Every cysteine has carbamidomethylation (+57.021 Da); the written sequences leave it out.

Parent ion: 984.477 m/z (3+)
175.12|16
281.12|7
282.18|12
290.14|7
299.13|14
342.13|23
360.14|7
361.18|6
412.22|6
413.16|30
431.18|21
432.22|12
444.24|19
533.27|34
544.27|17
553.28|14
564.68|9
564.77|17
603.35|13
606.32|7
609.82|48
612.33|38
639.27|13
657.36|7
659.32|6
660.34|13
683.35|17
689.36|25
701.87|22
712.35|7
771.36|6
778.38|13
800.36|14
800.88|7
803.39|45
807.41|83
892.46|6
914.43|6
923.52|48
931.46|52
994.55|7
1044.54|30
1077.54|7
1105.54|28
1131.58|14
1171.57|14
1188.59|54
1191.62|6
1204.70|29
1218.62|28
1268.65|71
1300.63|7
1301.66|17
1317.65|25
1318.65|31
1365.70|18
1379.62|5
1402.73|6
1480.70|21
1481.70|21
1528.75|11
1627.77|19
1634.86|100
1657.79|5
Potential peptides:
#1 (ac)-M(ox)HPALSAFPSNIFYEGSLQNGVTAADR | 90%
PTMs: acetylation on the N-terminus and oxidation on M1 | Chemical formula: C130H195N35O42S | Monoisotopic mass: 2950.3920 Da | Intensity explained: 31% | Bonds covered: 14 of 26 | Taxon: Homo sapiens
Labelled peaks:
- y1, 175.12
- int PSN-H2O, 281.12
- int PAL, 282.18
- y2, 290.14
- int PSN, 299.13
- y3, 361.18
- int PSNI, 412.22
- y4, 432.22
- y5, 533.27
- y13 2+, 659.32
- y7, 689.36
- y8, 803.39
- y9-NH3, 914.43
- y9, 931.46
- y10, 1044.54
- y11, 1131.58
- y12-NH3, 1171.57
- y12, 1188.59
- y14, 1480.70
- y14 iso1, 1481.70
- y15, 1627.77

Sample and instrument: Sampled organism(s): Homo sapiens. Recorded for this sample: strain: NB4; material: cells; medium: RPMI-1640; method: label-free nanoLC-MS/MS, Q Exactive, Top10 HCD. Protease: trypsin. These are HCD spectra.